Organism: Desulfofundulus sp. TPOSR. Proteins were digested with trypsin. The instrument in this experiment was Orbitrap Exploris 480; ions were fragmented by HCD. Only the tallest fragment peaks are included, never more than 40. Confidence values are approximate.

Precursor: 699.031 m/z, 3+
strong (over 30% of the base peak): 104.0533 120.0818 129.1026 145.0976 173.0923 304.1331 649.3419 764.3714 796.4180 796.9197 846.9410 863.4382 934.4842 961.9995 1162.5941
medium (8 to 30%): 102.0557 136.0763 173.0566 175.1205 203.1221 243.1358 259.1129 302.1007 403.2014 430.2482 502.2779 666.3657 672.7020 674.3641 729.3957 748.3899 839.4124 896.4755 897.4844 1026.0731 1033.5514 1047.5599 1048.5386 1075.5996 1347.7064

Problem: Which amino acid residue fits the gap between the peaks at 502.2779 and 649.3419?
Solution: gap=147.0640; residue=phenylalanine (F); residue mass=147.0684

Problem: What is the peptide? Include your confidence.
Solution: TAMVTPFGKDLAVDFQQAR
ID confidence: confident, 99%

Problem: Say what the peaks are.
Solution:
Imm-M	104.05
Imm-F	120.08
a2+	145.10
b2+	173.09
y1+	175.12
b3+	304.13
b4+	403.20
int PFGK	430.25
y4+	502.28
y5+	649.34
b13++	666.37
y12++	674.36
y6+	764.37
y14++	796.42
y14++ iso1	796.92
y15++	846.94
y7+	863.44
y16++	896.48
y8+	934.48
y17++	962.00
y9+	1047.56
y10+	1162.59
y12+	1347.71